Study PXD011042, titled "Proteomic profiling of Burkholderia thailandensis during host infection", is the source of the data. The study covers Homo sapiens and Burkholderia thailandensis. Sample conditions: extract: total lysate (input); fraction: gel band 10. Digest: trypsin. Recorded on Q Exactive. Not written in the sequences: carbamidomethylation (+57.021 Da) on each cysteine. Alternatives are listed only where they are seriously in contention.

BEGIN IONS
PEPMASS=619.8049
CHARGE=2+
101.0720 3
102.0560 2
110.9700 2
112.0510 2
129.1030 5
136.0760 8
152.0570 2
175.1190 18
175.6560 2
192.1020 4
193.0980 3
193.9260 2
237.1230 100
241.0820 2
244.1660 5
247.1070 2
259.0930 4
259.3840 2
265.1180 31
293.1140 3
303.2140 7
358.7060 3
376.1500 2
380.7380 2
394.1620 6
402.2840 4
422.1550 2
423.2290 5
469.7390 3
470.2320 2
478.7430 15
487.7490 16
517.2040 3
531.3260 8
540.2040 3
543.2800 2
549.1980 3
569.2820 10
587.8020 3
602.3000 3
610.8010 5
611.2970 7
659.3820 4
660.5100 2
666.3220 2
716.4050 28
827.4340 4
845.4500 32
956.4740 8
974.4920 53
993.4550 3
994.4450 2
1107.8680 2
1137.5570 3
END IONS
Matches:
1. TYEEGQEVKR - 0.99
Precursor mass error: +1.1 ppm | Matched intensity: 86% | Neutral mass: 1237.595 Da | Order not shown by the fragments: none
Fragment matches: 175.12 y1 +R | 303.21 y2 +K | 402.28 y3 +V | 531.33 y4 +E | 659.38 y5 +Q | 716.41 y6 +G | 358.71 y6^2 | 845.45 y7 +E | 423.23 y7^2 | 974.49 y8 +E | 487.75 y8^2 | 1137.56 y9 +Y | 569.28 y9^2 | 265.12 b2 +TY | 394.16 b3 +E | 827.43 y7-18 | 956.47 y8-18 | 478.74 y8-18^2 | 247.11 b2-18 | 376.15 b3-18 | 237.12 a2 | 610.80 precursor-18^2 | 611.30 precursor-17^2 | 241.08 internal EE-18 | 259.09 internal EE | 293.11 internal YE | 422.16 internal YEE | 101.07 immonium Q | 102.06 immonium E | 136.08 immonium Y